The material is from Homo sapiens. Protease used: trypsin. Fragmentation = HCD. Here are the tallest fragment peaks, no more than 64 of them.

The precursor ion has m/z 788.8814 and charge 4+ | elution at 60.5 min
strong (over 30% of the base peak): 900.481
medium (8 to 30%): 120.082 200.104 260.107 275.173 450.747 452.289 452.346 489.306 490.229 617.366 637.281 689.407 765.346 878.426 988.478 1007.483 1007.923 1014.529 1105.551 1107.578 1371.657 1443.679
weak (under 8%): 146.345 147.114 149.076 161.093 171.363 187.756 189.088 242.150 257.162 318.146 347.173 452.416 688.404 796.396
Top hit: TSFTAEQLQVMQAQFAQDNNPDAQTLQK
Est. probability: 90%
Other contenders: nothing close
Modifications: none; Molecular formula: C134H210N38O48S; Calculated mass: 3151.4880 Da; Cleavages seen: 13 of 27; Source protein: LIM/homeobox protein Lhx6 (LHX6, Q9UPM6)
Explained peaks:
  120.082 imm. F
  147.114 y1
  161.093 a2
  189.088 b2
  200.104 int QA
  242.150 int QL
  257.162 y2-18
  260.107 int MQ
  275.173 y2
  318.146 b3-18
  347.173 int AQF
  450.747 y8^2
  489.306 y4
  490.229 b5-18
  617.366 y5
  637.281 b6
  688.404 y6
  765.346 b7
  878.426 b8
  900.481 y8
  988.478 b9-18
  1014.529 y9
  1105.551 b10
  1371.657 y12